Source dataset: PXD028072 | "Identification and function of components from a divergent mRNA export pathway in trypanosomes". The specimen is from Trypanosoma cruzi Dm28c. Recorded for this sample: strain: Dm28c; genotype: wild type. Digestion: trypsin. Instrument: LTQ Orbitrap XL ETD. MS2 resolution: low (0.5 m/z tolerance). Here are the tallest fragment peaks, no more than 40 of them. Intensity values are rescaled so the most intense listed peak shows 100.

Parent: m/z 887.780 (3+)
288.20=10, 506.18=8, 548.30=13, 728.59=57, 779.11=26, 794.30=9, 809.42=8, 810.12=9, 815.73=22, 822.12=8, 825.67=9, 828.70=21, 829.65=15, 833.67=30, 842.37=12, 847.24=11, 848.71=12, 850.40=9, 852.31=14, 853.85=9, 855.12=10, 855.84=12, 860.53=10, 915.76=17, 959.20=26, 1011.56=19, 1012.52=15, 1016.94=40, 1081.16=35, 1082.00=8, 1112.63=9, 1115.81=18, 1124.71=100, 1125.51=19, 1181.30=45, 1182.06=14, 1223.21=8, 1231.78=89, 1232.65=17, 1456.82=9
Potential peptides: {"AQTLSEDSATTTPM(+15.99)VTPSSVAPKPTK": 0.90}
Modified residues: oxidation on M14
Calculated mass: 2660.3215 Da
Bonds covered: 11 of 25
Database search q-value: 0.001
Protein: Uncharacterized protein (C4B63_19g27, A0A2V2VKH4)
Protein positions: 62-87
Species: Trypanosoma cruzi
Neutral mass: 2660.318 Da
Residues the ladder does not order: A1-Q2, A9-T11, P13-V15, P17-K26
Fragment matches:
1011.56 y10
506.18 y10²⁺
1112.63 y11
728.59 y14²⁺
779.11 y15²⁺
915.76 y18²⁺
959.20 y19²⁺
1016.94 y20²⁺
1081.16 y21²⁺
1124.71 y22²⁺
1181.30 y23²⁺
1231.78 y24²⁺
809.42 y8-H2O
1012.52 y10 iso1